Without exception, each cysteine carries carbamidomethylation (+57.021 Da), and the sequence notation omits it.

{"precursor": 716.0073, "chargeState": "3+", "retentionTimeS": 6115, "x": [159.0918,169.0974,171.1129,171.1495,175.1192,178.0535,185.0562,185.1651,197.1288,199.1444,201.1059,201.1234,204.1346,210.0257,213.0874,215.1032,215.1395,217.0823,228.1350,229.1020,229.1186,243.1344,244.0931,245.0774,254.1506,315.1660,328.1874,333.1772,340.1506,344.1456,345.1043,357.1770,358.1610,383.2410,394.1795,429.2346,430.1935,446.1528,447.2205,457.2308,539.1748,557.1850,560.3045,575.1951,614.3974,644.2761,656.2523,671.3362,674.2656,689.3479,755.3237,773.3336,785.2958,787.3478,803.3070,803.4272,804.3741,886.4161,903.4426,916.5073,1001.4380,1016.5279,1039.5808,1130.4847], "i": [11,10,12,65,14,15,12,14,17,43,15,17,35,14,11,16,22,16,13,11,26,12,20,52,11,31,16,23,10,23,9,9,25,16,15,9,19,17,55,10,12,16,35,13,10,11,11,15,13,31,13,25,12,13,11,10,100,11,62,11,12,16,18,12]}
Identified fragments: y2+ at 204.13, y3+ at 333.18, y4+ at 447.22, y5+ at 560.30, y6+ at 689.35, y7+ at 804.37, y8+ at 903.44, y9+ at 1016.53, b2+ at 199.14, b3+ at 328.19, b4+ at 429.23, b8+ at 773.33, b9+ at 886.42, b10+ at 1001.44, b11+ at 1130.48, y3-H2O+ at 315.17, y4-NH3+ at 430.19, y6-H2O+ at 671.34, y7-NH3+ at 787.35, y7-NH3++ at 394.18, b8-H2O+ at 755.32, a2+ at 171.15, internal VE-CO at 201.12, internal VD at 215.10, internal EL-CO at 215.14, internal DE-CO at 217.08, internal LN at 228.14, internal VE at 229.12, internal EL at 243.13, internal NE at 244.09, internal DE at 245.08, internal LDE-H2O at 340.15, internal DLD at 344.15, internal GDGD at 345.10, internal ELN at 357.18, internal LDE at 358.16, internal DELV at 457.23
Peptide candidates:
  VVETGDGDLDELVDELNEGK (prob. 99%)
Mods: none; Precursor mass error: +1.8 ppm; Explained intensity: 73%; Backbone bonds with an ion: 14 of 19; Measured neutral mass: 2145.000 Da

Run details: Proteolytic enzyme: trypsin. Measured on Q Exactive (HCD).